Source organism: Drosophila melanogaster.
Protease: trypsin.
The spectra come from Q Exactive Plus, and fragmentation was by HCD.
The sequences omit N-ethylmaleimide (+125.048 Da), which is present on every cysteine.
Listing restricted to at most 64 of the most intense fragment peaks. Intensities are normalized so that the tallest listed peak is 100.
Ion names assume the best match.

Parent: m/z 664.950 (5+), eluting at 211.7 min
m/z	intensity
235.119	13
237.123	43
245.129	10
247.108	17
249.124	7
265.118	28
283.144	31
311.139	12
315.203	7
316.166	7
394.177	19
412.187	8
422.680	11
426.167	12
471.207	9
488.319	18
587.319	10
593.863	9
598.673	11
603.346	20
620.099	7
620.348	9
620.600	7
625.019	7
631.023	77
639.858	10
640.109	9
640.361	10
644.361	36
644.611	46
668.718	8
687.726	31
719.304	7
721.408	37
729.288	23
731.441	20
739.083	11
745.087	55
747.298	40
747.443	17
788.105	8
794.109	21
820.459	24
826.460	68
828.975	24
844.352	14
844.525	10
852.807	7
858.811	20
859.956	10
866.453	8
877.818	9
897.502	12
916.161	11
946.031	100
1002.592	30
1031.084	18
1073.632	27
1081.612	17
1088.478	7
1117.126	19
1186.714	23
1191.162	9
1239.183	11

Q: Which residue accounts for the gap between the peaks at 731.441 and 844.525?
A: The match is leucine or isoleucine (L/I): gap 113.084, residue mass 113.084.

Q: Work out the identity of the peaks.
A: 488.319 y(4), 603.346 y(5) +D, 731.441 y(6) +K, 844.525 y(7) +I, 1002.592 y(9) +GT, 1073.632 y(10) +A, 1186.714 y(11) +L, 593.863 y(11)^2, 747.443 y(14)^2 +GHI, 828.975 y(15)^2 +Y, 897.502 y(16)^2 +H, 598.673 y(16)^3, 946.031 y(17)^2 +P, 631.023 y(17)^3, 668.718 y(18)^3 +L, 1031.084 y(19)^2 +G, 687.726 y(19)^3, 1081.612 y(20)^2 +T, 721.408 y(20)^3, 1117.126 y(21)^2 +A, 745.087 y(21)^3, 794.109 y(22)^3 +F, 1239.183 y(23)^2 +P, 826.460 y(23)^3, 858.811 y(24)^3 +P, 877.818 y(25)^3 +G, 916.161 y(26)^3 +D, 265.118 b(2) +YT, 412.187 b(3) +F, 747.298 b(6) +YDG, 844.352 b(7) +P, 1088.478 b(9) +PF, 820.459 y(15)-NH3^2, 247.108 b(2)-H2O, 394.177 b(3)-H2O, 729.288 b(6)-H2O, 237.123 a(2), 719.304 a(6), 235.119 internal PH, 245.129 internal PF, 249.124 internal TF, 283.144 internal FY-CO, 311.139 internal FY, 316.166 internal PFA, 426.167 internal FYD, 587.319 internal PFATGL

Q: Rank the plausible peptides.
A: YTFYDGPPFATGLPHYGHILAGTIKDIVTR [almost certain]

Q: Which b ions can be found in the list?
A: b2, b3, b6, b7 and b9.